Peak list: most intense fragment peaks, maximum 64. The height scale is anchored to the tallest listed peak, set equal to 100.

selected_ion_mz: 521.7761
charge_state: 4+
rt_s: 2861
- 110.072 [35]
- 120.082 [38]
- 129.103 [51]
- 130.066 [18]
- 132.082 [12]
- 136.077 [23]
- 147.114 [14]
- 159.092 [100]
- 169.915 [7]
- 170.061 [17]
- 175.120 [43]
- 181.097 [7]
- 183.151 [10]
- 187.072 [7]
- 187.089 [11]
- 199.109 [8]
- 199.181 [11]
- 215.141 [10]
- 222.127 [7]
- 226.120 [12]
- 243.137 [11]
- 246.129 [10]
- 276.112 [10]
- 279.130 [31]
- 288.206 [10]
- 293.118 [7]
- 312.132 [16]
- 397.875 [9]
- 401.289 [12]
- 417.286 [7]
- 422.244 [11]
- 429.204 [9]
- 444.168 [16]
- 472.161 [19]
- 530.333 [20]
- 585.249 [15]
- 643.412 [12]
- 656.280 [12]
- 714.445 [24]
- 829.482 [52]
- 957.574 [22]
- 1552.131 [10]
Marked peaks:
| m/z | ion |
|---|---|
| 175.12 | y1 |
| 288.21 | y2 |
| 401.29 | y3 |
| 530.33 | y4 |
| 643.41 | y5 |
| 714.45 | y6 |
| 829.48 | y7 |
| 957.57 | y8 |
| 312.13 | b3 |
| 472.16 | b4 |
| 585.25 | b5 |
| 656.28 | b6 |
| 444.17 | a4 |
| 187.07 | int DA |
| 215.14 | int LE-CO |
| 243.14 | int LE |
| 110.07 | imm H |
| 159.09 | imm W |
Proposed sequence: SSHC[Carbamidomethyl]LAWGDIKDALELLR (prob. 99%)
Modifications: carbamidomethylation on C4
Chemical formula: C91H146N26O28S
Theoretical neutral mass: 2083.0521 Da
Precursor mass error: +11.1 ppm
Backbone bonds with an ion: 12 of 17
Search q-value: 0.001
Neutral mass: 2083.075 Da
Termini: one end was not made by the enzyme
Residues the ladder does not order: S1-H3, W7-I10

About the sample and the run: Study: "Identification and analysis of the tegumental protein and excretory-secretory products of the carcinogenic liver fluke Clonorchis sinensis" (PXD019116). Species listed for the study: Rattus norvegicus and Clonorchis sinensis. Sample details: time: adult stage. The peptides come from proteins digested with trypsin. The instrument used was LTQ Orbitrap Elite.